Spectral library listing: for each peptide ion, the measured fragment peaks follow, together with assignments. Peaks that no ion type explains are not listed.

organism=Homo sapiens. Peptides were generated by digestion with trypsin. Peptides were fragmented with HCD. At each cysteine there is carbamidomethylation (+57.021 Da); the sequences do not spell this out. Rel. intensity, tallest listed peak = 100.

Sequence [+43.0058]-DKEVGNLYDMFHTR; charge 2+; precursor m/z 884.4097
1481.682 28 y12, 1463.672 6 y12-H2O, 1352.642 50 y11, 1335.614 3 y11-NH3, 1253.571 100 y10, 1236.547 8 y10-NH3, 1235.568 3 y10-H2O, 1196.551 17 y9, 1179.518 4 y9-NH3, 1082.505 25 y8,
1064.488 3 y8-H2O, 969.424 38 y7, 875.894 7 precursor-NH3²⁺, 806.360 16 y6, 805.395 7 y13²⁺, 782.374 2 b7-NH3, 691.333 29 y5, 686.318 2 b6, 676.825 2 y11²⁺, 669.288 3 b6-NH3,
560.296 5 y4, 515.247 6 b4, 498.219 3 b4-NH3, 487.252 4 a4, 416.177 23 b3, 413.226 10 y3, 399.151 11 b3-NH3, 398.166 20 b3-H2O, 396.200 4 y3-NH3, 388.184 3 a3,
287.134 7 b2, 276.167 7 y2, 271.140 2 int VGN, 270.108 6 b2-NH3, 269.124 7 b2-H2O, 258.145 3 int KE, 240.135 5 int KE-H2O, 175.119 10 y1, 157.097 4 int VG, 136.076 8 imm Y,
129.102 42 int VG-CO, 120.081 4 imm F
Estimated probability: 99%

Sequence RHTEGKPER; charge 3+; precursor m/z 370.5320
816.415 3 y7, 715.368 3 y6, 709.376 4 b6, 586.329 17 y5, 581.279 19 b5, 563.265 2 b5-H2O, 553.283 6 a5, 529.308 4 y4, 524.258 19 b4, 506.249 2 b4-H2O,
496.261 8 a4, 477.245 3 y8²⁺, 468.239 1 b8²⁺, 408.714 2 y7²⁺, 401.214 100 y3, 395.214 7 b3, 384.187 7 y3-NH3, 383.206 2 y3-H2O, 377.203 3 b3-H2O, 367.223 1 a3,
364.859 7 precursor-NH3³⁺, 364.527 6 precursor-H2O³⁺, 355.189 10 b6²⁺, 349.186 3 y6-H2O²⁺, 346.185 6 b6-H2O²⁺, 304.163 8 y2, 294.167 21 b2, 293.670 5 y5²⁺, 291.142 3 b5²⁺, 286.150 3 y2-H2O,
277.141 6 b2-NH3, 266.173 4 a2, 265.159 1 y4²⁺, 262.632 5 b4²⁺, 256.647 1 y4-NH3²⁺, 253.628 5 b4-H2O²⁺, 227.102 3 int PE, 201.111 21 y3²⁺, 199.109 4 int PE-CO, 198.111 9 b3²⁺,
189.105 4 b3-H2O²⁺, 186.124 26 int GK, 175.119 44 y1, 158.093 1 y1-NH3, 157.108 5 y1-H2O, 147.587 6 b2²⁺, 112.087 11 imm R-NH3, 110.072 17 imm H, 102.055 6 imm E
Estimated probability: 99%

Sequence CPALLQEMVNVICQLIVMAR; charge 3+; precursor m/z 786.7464
1156.547 22 b10, 1103.590 25 y9, 1042.498 18 b9, 990.527 100 y8, 943.431 23 b8, 812.387 17 b7, 702.431 21 y6, 589.346 62 y5, 377.195 25 y3, 246.156 19 y2,
175.120 50 y1, 133.043 14 a1, 104.053 33 imm M, 102.055 19 imm E, 101.072 18 imm Q
Estimated probability: 99%

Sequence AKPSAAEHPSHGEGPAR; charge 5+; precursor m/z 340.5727
701.831 15 y14²⁺, 586.296 61 y6, 578.764 13 y11-NH3²⁺, 529.275 13 y5, 454.223 82 y9²⁺, 415.866 21 y12³⁺ iso1, 415.532 16 y12³⁺, 409.186 11 int AAEH, 405.696 12 y8²⁺, 400.230 71 y4,
396.689 10 y8-H2O²⁺, 362.181 62 y7²⁺, 348.839 44 y10³⁺, 343.212 9 y3, 338.146 12 int AEH, 246.157 17 y2, 200.140 8 b2, 183.115 9 b2-NH3, 175.120 19 y1, 172.108 12 y3²⁺,
110.072 100 imm H
Estimated probability: 99%

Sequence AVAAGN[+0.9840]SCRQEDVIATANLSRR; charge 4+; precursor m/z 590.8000
984.544 3 y9-NH3, 888.496 5 y8, 871.474 10 y8-NH3, 817.452 4 y7, 806.419 4 y14-NH3²⁺, 800.436 9 y7-NH3, 736.888 7 y13²⁺, 730.692 69 y20³⁺, 728.386 3 y13-NH3²⁺, 707.012 24 y19³⁺,
699.390 6 y6-NH3, 683.335 32 y18³⁺, 664.323 12 y17³⁺, 628.351 5 y5-NH3, 625.985 62 y16³⁺, 608.337 5 y11²⁺, 550.830 20 y10²⁺, 444.751 6 y8²⁺, 409.234 4 y7²⁺, 295.176 7 b4-H2O,
242.149 18 b3, 201.123 8 int LS, 185.128 4 int IA, 183.113 3 int LS-H2O, 175.119 30 y1, 173.128 5 int LS-CO, 173.092 5 int AT, 171.112 50 b2, 158.092 3 y1-NH3, 157.133 8 int IA-CO,
155.081 25 int AT-H2O, 143.118 100 a2, 143.081 12 int AA, 129.065 7 int AG, 115.087 15 int AA-CO, 112.087 5 imm R-NH3, 102.055 11 imm E, 101.071 9 imm Q
Estimated probability: 85%
Close rivals: AVAAGNSCRQ[+0.9840]EDVIATANLSRR, probability 5%; AVAAGNSCRQEDVIATANLSRR at M+1, probability 5%